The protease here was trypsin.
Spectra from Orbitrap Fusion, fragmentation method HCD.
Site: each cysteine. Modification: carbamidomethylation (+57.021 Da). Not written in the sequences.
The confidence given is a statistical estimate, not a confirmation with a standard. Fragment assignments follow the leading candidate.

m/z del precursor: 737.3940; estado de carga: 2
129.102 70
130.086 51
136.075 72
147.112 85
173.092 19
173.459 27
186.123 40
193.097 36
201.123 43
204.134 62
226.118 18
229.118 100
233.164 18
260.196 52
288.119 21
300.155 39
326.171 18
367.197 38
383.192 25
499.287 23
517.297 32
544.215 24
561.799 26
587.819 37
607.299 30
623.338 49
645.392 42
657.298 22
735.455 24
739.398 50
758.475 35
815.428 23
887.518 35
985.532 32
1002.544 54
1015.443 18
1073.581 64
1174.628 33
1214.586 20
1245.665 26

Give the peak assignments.
  129.102 y1-H2O
  130.086 y1-NH3
  147.112 y1
  173.092 internal AT
  201.123 a2
  229.118 b2
  260.196 y2
  288.119 internal DAT
  300.155 b3
  383.192 b4-H2O
  499.287 y4-H2O
  517.297 y4
  587.819 y10²⁺
  623.338 y11²⁺
  645.392 y5
  758.475 y6
  887.518 y7
  1002.544 y8
  1073.581 y9
  1174.628 y10
  1214.586 b11
  1245.665 y11

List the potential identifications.
* LDATADEIKQEIK (0.99)
Likely also present: GYEHGIFVTTYGK, charge 2, m/z 736.36; its peaks: y2 204.134, y3 367.197, b5 544.215, b6 657.298, y7 815.428, y9 985.532